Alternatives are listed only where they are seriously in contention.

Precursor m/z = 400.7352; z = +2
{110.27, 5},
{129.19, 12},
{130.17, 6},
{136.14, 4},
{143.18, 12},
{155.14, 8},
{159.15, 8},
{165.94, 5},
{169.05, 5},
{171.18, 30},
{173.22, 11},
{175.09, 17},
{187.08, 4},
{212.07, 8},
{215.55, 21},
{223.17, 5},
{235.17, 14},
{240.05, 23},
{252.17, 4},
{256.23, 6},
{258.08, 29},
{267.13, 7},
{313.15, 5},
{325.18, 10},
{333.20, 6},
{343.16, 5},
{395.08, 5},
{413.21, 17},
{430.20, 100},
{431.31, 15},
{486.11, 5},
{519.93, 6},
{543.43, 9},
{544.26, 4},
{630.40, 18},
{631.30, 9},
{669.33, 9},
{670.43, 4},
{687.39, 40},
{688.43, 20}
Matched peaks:
- y(1) +R, 175.09
- y(3) +GT, 333.20
- y(4) +P, 430.20
- y(4)(2+), 215.55
- y(5) +L, 543.43
- y(6) +S, 630.40
- y(7) +G, 687.39
- b(2) +IG, 171.18
- b(3) +S, 258.08
- y(4)-NH3, 413.21
- b(3)-H2O, 240.05
- a(2), 143.18
- a(4), 343.16
- y(4) iso1, 431.31
- y(5) iso1, 544.26
- y(6) iso1, 631.30
- y(7) iso1, 688.43
Sequences that fit:
* IGSLPGTR, probability 99%
Mods: none | Molecular formula: C34H61N11O11 | Calculated mass: 799.4552 Da | Matched intensity: 70% | Bonds covered: 6 of 7 | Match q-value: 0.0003 | Order taken from the database: G6-T7

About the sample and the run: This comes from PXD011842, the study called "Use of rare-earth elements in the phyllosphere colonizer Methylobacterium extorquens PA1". The sample comes from Methylorubrum extorquens PA1. Recorded for this sample: strain: PA1; material: bacterial cells. Cleaved with trypsin. Spectra from Orbitrap Fusion, fragmentation method HCD. Low-resolution MS/MS; allow 0.5 m/z on fragment masses.